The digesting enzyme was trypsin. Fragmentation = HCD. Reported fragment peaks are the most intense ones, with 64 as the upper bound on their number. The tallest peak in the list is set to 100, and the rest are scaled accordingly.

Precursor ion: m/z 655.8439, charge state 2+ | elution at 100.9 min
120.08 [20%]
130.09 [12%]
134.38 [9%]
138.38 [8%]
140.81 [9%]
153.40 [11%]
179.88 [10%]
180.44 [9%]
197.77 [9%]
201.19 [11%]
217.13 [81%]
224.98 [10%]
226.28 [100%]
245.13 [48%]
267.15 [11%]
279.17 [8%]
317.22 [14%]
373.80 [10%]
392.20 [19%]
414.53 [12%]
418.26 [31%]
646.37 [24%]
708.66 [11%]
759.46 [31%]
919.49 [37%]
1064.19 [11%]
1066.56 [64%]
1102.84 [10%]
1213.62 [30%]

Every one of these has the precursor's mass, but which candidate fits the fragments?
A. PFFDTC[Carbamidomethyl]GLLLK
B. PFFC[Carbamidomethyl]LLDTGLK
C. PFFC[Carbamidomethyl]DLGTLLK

Best fit: B
For the b and y ions, the match counts are 5 for A, 10 for B and 6 for C.

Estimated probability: 0.99
Fragment ions: a2+ (217.13), y9+ (1066.56), b2+ (245.13), y8+ (919.49), y4+ (418.26), y7+ (759.46), y10+ (1213.62), y6+ (646.37), Imm-F (120.08), b3+ (392.20), y3+ (317.22), y1-NH3+ (130.09), y5++ (267.15)